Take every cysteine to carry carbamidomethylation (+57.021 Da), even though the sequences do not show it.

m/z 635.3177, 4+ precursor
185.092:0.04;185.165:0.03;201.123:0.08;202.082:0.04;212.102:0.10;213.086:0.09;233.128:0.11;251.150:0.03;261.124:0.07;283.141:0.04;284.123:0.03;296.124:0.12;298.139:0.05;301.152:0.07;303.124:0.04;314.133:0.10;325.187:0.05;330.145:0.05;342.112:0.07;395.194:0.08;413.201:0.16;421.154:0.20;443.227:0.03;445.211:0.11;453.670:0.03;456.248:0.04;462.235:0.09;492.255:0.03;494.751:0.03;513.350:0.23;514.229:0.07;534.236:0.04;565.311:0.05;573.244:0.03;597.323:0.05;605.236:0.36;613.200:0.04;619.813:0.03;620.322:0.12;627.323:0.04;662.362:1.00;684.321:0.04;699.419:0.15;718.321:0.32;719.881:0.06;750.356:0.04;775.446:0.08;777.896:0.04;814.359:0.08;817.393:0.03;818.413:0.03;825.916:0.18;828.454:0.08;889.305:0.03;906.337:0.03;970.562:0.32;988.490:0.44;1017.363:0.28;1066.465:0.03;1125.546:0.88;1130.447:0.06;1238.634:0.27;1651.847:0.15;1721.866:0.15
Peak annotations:
513.350	y4
699.419	y6
828.454	y7
988.490	y8
494.751	y8^2+
1125.546	y9
1238.634	y10
619.813	y10^2+
719.881	y12^2+
825.916	y14^2+
1721.866	y15
185.092	b2
445.211	b4
605.236	b5
718.321	b6
817.393	b7
201.123	internal TV
213.086	internal PD
233.128	internal PY-CO
251.150	internal IH
261.124	internal PY
284.123	internal APD
296.124	internal PDT-H2O
314.133	internal PDT
413.201	internal PDTV
421.154	internal PYC
534.236	internal PYCI
Top candidate: PSPYCIVAPDTVIHCEGEPIKR [near certain, 99%]
Mods: only the fixed ones; Molecular formula: C111H176N30O34S2; Theoretical neutral mass: 2537.2407 Da; Precursor error: +0.4 ppm; Explained intensity: 56%; Cleavages seen: 13 of 21; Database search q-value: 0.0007; Source protein: Transitional endoplasmic reticulum ATPase (VCP, P55072); Location: 170-191; Organism: Homo sapiens; Measured neutral mass: 2537.242 Da; Specificity: one end was not made by the enzyme; Order not fixed by the main ion series: P1-S2, P3-Y4, P9-D10, T11-V12, G17-E18, P19-R22

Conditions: The biological source of the sample is Homo sapiens. Experimental condition: strain: SupT1; material: Flag immunoprecipitate from cell lysate. Proteolytic enzyme: trypsin. Spectrometer: Q Exactive. Processing: isotope clusters collapsed and converted to charge 1; other peaks left as measured.